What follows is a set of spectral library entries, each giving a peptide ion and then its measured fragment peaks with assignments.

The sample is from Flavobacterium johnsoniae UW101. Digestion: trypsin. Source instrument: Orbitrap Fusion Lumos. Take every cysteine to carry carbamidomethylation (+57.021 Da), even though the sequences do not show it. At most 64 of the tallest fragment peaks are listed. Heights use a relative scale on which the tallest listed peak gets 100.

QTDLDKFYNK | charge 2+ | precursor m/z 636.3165
120.08 13 imm. F
129.10 90 y1-H2O+
130.09 16 y1-NH3+
136.08 24 imm. Y
140.07 12
147.11 42 y1+
175.12 8
178.21 10
179.24 8
182.06 8
184.11 8
185.09 18
201.12 10
202.12 15 a2+
208.07 11
212.10 17 b2-H2O+
214.12 24
226.08 15
226.12 31
230.11 14 b2+
234.14 16
244.13 30 y2-NH3+
261.16 44 y2+
266.63 8
276.17 11
293.16 8
300.02 9
321.16 10
327.13 17 b3-H2O+
333.22 10
386.36 8
390.62 8
413.20 14
424.22 23 y3+
440.21 10 b4-H2O+
464.25 8 y7++
554.26 16 y4-NH3+
555.25 15 b5-H2O+
571.29 26 y4+
602.26 8
618.30 14
618.80 35
627.31 61 precursor-H2O++
627.81 100 precursor-NH3++
682.36 8 y5-NH3+
699.38 27 y5+
767.34 8
782.37 10
803.40 10
805.42 13
813.38 17
814.41 46 y6+
816.43 21
831.39 20 b7-NH3+
927.49 14 y7+
934.46 16
945.48 22
993.47 15 b8-H2O+
1042.52 46 y8+
1047.55 14
1058.56 17
1108.50 14 b9-NH3+
1143.57 10 y9+
1266.09 10
Confidence: 99%

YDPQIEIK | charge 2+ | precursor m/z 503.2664
109.35 2
109.95 2
110.02 2
115.09 3
120.08 16
120.36 2
126.22 2
128.41 2
129.10 18 y1-H2O+
130.09 11 y1-NH3+
133.29 3
136.08 90 imm. Y
147.11 23 y1+
155.12 6
157.37 3
166.62 3
173.13 4
175.12 5
178.21 6
183.11 6
198.12 5 int(PQ-CO)
207.11 32
216.10 5
226.12 33 int(PQ)
233.09 40
235.11 17
240.71 3
242.15 3 int(QI)
246.75 3
251.10 45 a2+
260.20 24 y2+
262.07 3
270.15 7
279.10 21 b2+
294.14 9
304.13 28
322.14 10
329.19 7
329.87 4
330.44 3
338.11 5
339.20 17 int(PQI)
355.71 7 y6-NH3++
364.22 75 y6++
371.23 5 y3-H2O+
373.15 9
389.24 10 y3+
440.25 5
451.22 4
464.21 4
468.25 43 int(PQIE)
494.30 4
505.70 4
531.46 3
553.33 4
564.30 4
581.33 11 int(PQIEI)
583.27 5
612.37 4 y5-H2O+
613.35 7 y5-NH3+
630.38 22 y5+
692.40 4
727.43 100 y6+
842.46 10 y7+
Confidence: 99%